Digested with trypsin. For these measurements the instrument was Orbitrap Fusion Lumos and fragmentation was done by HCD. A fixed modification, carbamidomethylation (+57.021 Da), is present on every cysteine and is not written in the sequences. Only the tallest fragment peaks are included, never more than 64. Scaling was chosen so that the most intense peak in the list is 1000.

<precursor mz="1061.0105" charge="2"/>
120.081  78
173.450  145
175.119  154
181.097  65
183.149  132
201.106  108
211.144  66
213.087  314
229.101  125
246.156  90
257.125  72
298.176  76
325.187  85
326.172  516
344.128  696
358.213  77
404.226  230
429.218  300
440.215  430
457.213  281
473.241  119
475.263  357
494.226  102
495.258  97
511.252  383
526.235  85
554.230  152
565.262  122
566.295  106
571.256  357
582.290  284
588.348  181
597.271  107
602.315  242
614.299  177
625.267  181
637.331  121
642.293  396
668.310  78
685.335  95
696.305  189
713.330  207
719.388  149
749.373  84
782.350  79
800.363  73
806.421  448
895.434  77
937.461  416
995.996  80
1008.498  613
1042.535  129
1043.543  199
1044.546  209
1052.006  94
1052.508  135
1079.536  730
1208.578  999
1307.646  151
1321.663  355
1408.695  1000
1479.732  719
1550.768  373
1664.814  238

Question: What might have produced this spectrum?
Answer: MPDLNAASLEAAMSMIAGTAR
Match probability: 99%
Alternatives: n/a

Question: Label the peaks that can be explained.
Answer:
175.119,y1
201.106,a2
213.087,internal PD
229.101,b2
246.156,y2
257.125,internal NAA
326.172,internal PDL
344.128,b3
404.226,y4
429.218,a4
440.215,internal PDLN
457.213,b4
475.263,y5
511.252,internal PDLNA
554.230,b5-NH3
571.256,b5
582.290,internal PDLNAA
588.348,y6
614.299,a6
625.267,b6-NH3
642.293,b6
685.335,a7
696.305,b7-NH3
713.330,b7
719.388,y7
782.350,b8-H2O
800.363,b8
806.421,y8
895.434,b9-H2O
937.461,y9
1008.498,y10
1052.006,parent-H2O^2
1052.508,parent-NH3^2
1079.536,y11
1208.578,y12
1321.663,y13
1408.695,y14
1479.732,y15
1550.768,y16
1664.814,y17

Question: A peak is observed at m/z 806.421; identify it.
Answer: Ion: y8. m/z: 806.421. Corresponds to the last 8 residues (SMIAGTAR), charge 1+.